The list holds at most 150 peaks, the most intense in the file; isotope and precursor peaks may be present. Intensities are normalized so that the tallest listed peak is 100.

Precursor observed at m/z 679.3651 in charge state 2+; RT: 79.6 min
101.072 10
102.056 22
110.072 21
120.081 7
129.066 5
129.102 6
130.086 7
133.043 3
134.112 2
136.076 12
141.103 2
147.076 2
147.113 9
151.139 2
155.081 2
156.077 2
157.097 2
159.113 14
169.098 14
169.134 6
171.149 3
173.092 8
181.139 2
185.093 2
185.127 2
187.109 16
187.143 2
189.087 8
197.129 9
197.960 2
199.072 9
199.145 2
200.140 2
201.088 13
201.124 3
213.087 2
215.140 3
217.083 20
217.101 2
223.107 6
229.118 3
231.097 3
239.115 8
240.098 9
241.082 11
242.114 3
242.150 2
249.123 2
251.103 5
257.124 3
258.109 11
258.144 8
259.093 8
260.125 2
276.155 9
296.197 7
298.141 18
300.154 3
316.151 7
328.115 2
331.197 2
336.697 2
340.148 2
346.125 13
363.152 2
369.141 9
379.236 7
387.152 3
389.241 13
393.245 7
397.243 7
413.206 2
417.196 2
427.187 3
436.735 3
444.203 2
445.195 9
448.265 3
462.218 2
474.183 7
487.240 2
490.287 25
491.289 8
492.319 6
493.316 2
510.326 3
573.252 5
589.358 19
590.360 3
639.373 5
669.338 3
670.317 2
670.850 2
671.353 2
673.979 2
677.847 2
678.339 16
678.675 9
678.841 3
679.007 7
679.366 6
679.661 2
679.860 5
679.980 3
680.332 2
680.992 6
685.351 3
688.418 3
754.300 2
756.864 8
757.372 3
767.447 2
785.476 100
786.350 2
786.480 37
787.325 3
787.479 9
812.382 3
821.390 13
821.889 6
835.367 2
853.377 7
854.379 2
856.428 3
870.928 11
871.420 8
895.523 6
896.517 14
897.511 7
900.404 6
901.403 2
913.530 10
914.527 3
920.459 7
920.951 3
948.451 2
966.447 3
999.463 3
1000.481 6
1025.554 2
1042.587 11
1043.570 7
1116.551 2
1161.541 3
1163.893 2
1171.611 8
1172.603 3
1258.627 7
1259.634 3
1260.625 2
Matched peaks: y1 (147.11), y2 (276.16), y3 (389.24), y4 (490.29), y5 (589.36), y6 (688.42), y7 (785.48), y7++ (393.25), y8 (913.53), y9 (1042.59), y10 (1171.61), b2 (187.11), b3 (316.15), b4 (445.20), b5 (573.25), b6 (670.32), y1-H2O (129.10), y1-NH3 (130.09), y2-H2O (258.14), y8-H2O (895.52), y8-NH3 (896.52), y8-H2O++ (448.27), y9-NH3 (1025.55), b2-H2O (169.10), b3-H2O (298.14), b4-H2O (427.19), a2 (159.11), a4 (417.20), parent-NH3++ (670.85), parent++ (679.37), int PV-CO (169.13), int VV-CO (171.15), int TL-CO (187.14), int SE-CO (189.09), int PV (197.13), int SE-H2O (199.07), int VV (199.15), int VT (201.12), int TL (215.14), int SE (217.08), int EE-CO (231.10), int EQ-H2O (240.10), int EE-H2O (241.08), int EQ (258.11), int EE (259.09), int PVV (296.20), int SEE-H2O (328.12), int SEE (346.13), int EEQ-H2O (369.14), int EEQ (387.15), int PVVT (397.24), int SEEQ (474.18), int PVVTL (510.33), int PVVTLE (639.37), imm Q (101.07), imm E (102.06), y4 iso1 (491.29), y5 iso1 (590.36), parent-NH3++ iso1 (671.35), y7 iso1 (786.48), y7 iso2 (787.48), y8 iso1 (914.53)
Sequence: VSEEQPVVTLEK - secure
PTMs: none | Formula: C59H100N14O22 | Bonds covered: 10 of 11 | Order taken from the database: V1-S2

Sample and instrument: The material is from Homo sapiens. Conditions of this sample: material: cultured cells; method: SILAC triplex (light, medium, heavy), Q Exactive HCD DDA; mixed cell types: embryonic stem cells, embryonic stem cell-derived MSC, bone marrow-derived MSC; extract: cytosolic protein fraction; fraction: 1. The method of fragmentation was HCD.